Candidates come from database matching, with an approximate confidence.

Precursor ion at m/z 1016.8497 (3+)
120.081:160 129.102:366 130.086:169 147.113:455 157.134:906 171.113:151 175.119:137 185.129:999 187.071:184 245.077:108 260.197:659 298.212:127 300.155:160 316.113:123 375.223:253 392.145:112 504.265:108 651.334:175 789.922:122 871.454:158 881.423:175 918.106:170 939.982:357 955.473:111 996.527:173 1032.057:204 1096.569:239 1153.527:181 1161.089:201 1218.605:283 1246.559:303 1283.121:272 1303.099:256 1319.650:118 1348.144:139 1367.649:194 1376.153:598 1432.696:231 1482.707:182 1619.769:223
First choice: ALLGEEDEEALHYLTRVEVTEFEDIK
Certainty: 90%
Chemical formula: C135H210N32O48
Precursor error: +9.8 ppm
Explained intensity: 81%
Bond coverage: 16 of 25
Taxon: Homo sapiens
Precursor neutral mass: 3047.527 Da
Order not fixed by the main ion series: A1-L2, G4-E5, E9-A10, L14-V19, T20-E21
Peak assignments:
ion	m/z
y1	147.11
y2	260.20
y3	375.22
y4	504.27
y5	651.33
y7	881.42
y13++	789.92
y14++	871.45
y15++	939.98
y16++	996.53
y18++	1096.57
y19++	1161.09
y20++	1218.61
y21++	1283.12
y23++	1376.15
y24++	1432.70
y24+++	955.47
b2	185.13
b3	298.21
y1-H2O	129.10
y1-NH3	130.09
y23-NH3++	1367.65
a2	157.13
internal LG	171.11
internal GE	187.07
internal ED	245.08
internal LGE	300.16
internal GEE	316.11
internal FED	392.15
immonium F	120.08

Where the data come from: The material is from Homo sapiens. Sample conditions: clinical group: histologically normal; time: adult; material: natural killer cells; extract: basic reversed-phase peptide fractionation; method: basic reversed-phase fractionation, LTQ Orbitrap Elite; fraction: 11. The data were collected using HCD fragmentation.